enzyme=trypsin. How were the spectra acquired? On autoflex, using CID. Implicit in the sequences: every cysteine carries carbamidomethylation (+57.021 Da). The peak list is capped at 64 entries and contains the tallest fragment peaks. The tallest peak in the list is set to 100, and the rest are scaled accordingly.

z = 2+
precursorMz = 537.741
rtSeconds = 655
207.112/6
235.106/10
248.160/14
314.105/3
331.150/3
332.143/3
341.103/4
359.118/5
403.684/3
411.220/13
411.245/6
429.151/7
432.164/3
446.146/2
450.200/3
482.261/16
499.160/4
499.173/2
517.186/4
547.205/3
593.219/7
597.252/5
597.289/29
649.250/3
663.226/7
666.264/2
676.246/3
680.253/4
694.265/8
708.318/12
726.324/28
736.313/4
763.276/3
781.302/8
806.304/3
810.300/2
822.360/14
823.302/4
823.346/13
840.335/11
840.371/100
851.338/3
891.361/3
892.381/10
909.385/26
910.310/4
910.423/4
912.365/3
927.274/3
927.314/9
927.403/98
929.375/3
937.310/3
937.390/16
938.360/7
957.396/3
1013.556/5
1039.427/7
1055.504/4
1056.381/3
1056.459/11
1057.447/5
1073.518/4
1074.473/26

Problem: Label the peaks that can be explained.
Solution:
248.16 y2 +TK
411.22 y3 +Y
482.26 y4 +A
597.29 y5 +D
726.32 y6 +E
840.37 y7 +N
927.40 y8 +S
235.11 b2 +FS
593.22 b5 +NED
708.32 y6-H2O
822.36 y7-H2O
823.35 y7-NH3
909.39 y8-H2O
810.30 b7-NH3
207.11 a2
1074.47 parent
359.12 NED internal

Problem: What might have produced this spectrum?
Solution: FSNEDAYTK
Assignment confidence: 99%

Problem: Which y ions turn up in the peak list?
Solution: y2, y3, y4, y5, y6, y7 and y8.